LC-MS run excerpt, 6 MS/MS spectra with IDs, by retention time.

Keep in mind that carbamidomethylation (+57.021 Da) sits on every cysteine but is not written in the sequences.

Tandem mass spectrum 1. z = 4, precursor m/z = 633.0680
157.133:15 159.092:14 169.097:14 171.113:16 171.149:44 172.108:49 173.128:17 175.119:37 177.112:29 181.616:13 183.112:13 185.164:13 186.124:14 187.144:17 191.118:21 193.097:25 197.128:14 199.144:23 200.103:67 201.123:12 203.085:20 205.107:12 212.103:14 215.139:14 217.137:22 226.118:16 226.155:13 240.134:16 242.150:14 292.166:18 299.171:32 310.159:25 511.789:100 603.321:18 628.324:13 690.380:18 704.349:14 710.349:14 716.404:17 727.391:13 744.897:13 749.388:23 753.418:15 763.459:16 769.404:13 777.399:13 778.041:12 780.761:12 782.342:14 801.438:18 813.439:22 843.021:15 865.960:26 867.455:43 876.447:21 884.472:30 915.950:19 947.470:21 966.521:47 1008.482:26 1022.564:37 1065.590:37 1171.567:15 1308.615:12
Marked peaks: 175.119: y1 +R, 603.321: y6, 716.404: y7 +I, 947.470: y9 +AC, 1171.567: y11 +SH, 1308.615: y12 +H, 704.349: y13²⁺ +V, 1008.482: y18²⁺, 710.349: y19³⁺ +L, 199.144: b2 +VV, 171.149: a2
Call: VVMALGEYMKVHSHACIGGTNVR (prob. 0.99)

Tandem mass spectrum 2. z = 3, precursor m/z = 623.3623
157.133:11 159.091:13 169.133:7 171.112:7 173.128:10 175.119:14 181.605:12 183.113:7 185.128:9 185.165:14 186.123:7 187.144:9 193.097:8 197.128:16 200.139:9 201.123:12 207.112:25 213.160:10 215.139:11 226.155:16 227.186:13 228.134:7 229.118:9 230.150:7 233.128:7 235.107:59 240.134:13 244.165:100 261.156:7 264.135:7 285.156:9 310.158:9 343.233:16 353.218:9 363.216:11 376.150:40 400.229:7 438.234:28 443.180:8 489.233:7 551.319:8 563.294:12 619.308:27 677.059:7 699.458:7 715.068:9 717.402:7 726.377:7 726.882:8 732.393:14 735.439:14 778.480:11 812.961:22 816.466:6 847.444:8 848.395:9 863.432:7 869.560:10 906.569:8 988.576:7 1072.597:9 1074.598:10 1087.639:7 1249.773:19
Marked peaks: 244.165: y2 +PK, 619.308: y5 +PYD, 310.158: y5²⁺, 732.393: y6 +L, 863.432: y7 +M, 438.234: b5, 551.319: b6 +I, 778.480: b8 +KV, 906.569: b9 +K, 1249.773: b12 +VML, 812.961: b15²⁺ +PYD, 226.155: y2-H2O, 735.439: y13-H2O²⁺, 240.134: a3, 376.150: int PYD, 489.233: int LPYD
Call: [Gln->pyro-Glu]-QGVLGIKVKVMLPYDPK (prob. 0.99)

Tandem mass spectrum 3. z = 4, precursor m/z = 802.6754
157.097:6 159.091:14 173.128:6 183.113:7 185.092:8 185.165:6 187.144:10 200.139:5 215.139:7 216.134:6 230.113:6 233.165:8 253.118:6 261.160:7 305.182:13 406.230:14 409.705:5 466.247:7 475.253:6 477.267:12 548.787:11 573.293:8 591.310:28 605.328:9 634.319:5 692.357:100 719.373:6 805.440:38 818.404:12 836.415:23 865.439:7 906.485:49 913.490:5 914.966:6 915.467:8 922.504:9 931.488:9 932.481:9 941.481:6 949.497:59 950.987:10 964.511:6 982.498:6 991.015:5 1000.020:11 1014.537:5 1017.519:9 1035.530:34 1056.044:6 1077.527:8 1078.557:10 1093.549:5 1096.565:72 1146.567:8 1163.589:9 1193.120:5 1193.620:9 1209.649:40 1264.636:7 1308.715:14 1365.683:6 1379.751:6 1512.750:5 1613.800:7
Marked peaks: 305.182: y3 +SAK, 406.230: y4 +T, 477.267: y5 +A, 591.310: y6 +N, 692.357: y7 +T, 805.440: y8 +I, 906.485: y9 +T, 1035.530: y10 +E, 1163.589: y11 +Q, 1264.636: y12 +T, 1365.683: y13 +T, 1512.750: y14 +F, 1613.800: y15 +T, 914.966: y17²⁺ +SK, 1000.020: y19²⁺ +VA, 634.319: b5, 836.415: b7 +TT, 949.497: b8 +L, 475.253: b8²⁺, 1096.565: b9 +F, 548.787: b9²⁺, 1209.649: b10 +I, 605.328: b10²⁺, 1308.715: b11 +V, 1379.751: b12 +A, 200.139: y2-H2O, 573.293: y6-H2O, 1017.519: y10-H2O, 1146.567: y11-NH3, 941.481: y18-H2O²⁺, 991.015: y19-H2O²⁺, 818.404: b7-H2O, 409.705: b7-H2O²⁺, 931.488: b8-H2O, 466.247: b8-H2O²⁺, 1078.557: b9-H2O, 913.490: b16-NH3²⁺, 1014.537: b18-NH3²⁺, 1193.120: b21-H2O²⁺, 1193.620: b21-NH3²⁺, 187.144: int TL-CO, 215.139: int TL, 216.134: int SK, 230.113: int TQ, 233.165: int LF-CO, 261.160: int LF, 915.467: y17²⁺ M+1
Call: KVNYETTLFIVASKTFTTQETITNATSAK (prob. 0.99)

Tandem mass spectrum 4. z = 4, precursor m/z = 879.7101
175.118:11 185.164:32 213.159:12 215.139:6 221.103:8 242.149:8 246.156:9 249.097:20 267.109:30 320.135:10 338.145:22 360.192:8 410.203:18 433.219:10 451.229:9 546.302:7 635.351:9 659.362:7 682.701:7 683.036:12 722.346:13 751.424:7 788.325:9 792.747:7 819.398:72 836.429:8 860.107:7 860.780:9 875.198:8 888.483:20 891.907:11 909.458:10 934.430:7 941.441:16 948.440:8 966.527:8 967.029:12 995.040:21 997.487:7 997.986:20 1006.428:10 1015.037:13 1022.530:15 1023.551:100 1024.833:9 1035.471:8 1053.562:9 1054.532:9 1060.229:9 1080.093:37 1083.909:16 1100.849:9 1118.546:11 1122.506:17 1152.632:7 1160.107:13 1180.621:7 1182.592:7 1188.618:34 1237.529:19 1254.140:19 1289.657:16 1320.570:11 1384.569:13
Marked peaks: 175.118: y1 +R, 246.156: y2 +A, 722.346: y6, 819.398: y7 +P, 410.203: y7²⁺, 948.440: y8 +E, 1035.471: y9 +S, 1122.506: y10 +S, 1237.529: y11 +D, 1384.569: y12 +M[Oxidation], 891.907: y16²⁺, 941.441: y17²⁺ +V, 1118.546: y20²⁺ +QLI, 1182.592: y21²⁺ +K, 1022.530: y28³⁺, 1060.229: y29³⁺ +L, 1083.909: y30³⁺ +A, 267.109: b2 +EH, 338.145: b3 +A, 451.229: b4 +L, 635.351: b6 +LA, 1053.562: b10, 1152.632: b11 +V, 1320.570: y12-CH4SO, 249.097: b2-H2O, 320.135: b3-H2O, 433.219: b4-H2O, 546.302: b5-H2O, 875.198: precursor-H2O⁴⁺, 185.164: int IV-CO, 213.159: int IV, 215.139: int TL, 242.149: int QL
Call: EHALLAFTLGVKQLIVGVNKM[Oxidation]DSSEPPYSEAR (prob. 0.99)

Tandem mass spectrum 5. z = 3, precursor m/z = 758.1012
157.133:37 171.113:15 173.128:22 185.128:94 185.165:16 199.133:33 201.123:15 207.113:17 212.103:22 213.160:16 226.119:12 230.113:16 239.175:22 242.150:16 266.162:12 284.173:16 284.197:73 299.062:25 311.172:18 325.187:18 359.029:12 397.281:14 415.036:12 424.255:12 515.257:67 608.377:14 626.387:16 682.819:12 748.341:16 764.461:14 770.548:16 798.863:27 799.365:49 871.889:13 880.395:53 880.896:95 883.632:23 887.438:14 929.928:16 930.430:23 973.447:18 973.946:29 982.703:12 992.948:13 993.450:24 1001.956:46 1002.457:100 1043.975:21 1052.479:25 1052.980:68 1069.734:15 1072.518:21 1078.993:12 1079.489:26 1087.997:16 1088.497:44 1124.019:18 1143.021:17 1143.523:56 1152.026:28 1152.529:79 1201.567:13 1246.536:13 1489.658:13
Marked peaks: 770.548: y7, 883.632: y8 +L, 982.703: y9 +V, 1069.734: y10 +S, 887.438: b8, 1072.518: b10 +AN
Call: SVRGCIVDANMSVLALVVLKK (prob. 0.90)

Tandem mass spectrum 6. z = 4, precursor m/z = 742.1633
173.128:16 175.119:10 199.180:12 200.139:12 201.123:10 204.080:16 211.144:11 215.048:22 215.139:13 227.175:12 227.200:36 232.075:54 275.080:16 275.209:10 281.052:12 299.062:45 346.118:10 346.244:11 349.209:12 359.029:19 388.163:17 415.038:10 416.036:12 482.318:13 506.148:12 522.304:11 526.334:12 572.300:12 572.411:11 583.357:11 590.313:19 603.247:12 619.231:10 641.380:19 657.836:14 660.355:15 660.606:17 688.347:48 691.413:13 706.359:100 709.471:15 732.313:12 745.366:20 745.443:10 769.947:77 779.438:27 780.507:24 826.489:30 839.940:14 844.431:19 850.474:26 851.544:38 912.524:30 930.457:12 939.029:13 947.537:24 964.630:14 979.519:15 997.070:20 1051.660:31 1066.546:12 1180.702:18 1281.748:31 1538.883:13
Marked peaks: 275.209: y2 +KK, 346.244: y3 +A, 572.411: y5 +LL, 709.471: y6 +H, 780.507: y7 +A, 851.544: y8 +A, 964.630: y9 +I, 1051.660: y10 +S, 526.334: y10²⁺, 1180.702: y11 +E, 1281.748: y12 +T, 641.380: y12²⁺, 1538.883: y15 +GTV, 769.947: y15²⁺, 826.489: y16²⁺ +I, 947.537: y18²⁺ +NQ, 997.070: y19²⁺ +V, 745.443: y21³⁺ +LK, 232.075: b2 +AC, 346.118: b3 +N, 506.148: b4 +C, 619.231: b5 +L, 732.313: b6 +L, 657.836: b11²⁺, 939.029: y18-NH3²⁺, 204.080: a2, 173.128: int TV-CO, 199.180: int LL-CO, 200.139: int AK, 201.123: int TV, 227.175: int LL, 275.080: int CN, 388.163: int NCL
Call: ACNCLLLKVNQIGTVTESIAAHLLAKK (prob. 0.99)

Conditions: Species: Drosophila melanogaster. TurboID proximity labeling in Drosophila ovaries was used to map the proximal proteome of the piRNA biogenesis endoribonuclease Zucchini (Zuc). Biotinylated peptides from ovaries expressing Zuc-TurboID were compared with a control TurboID construct, here a nuclear export signal (NES) TurboID. Sample details: material: ovary; genotype: transgenic Zucchini-TurboID; treatment: bait: Zucchini-TurboID; extract: streptavidin-enriched biotinylated peptides. Proteolysis: trypsin. Instrument = Orbitrap Eclipse; fragmentation = HCD.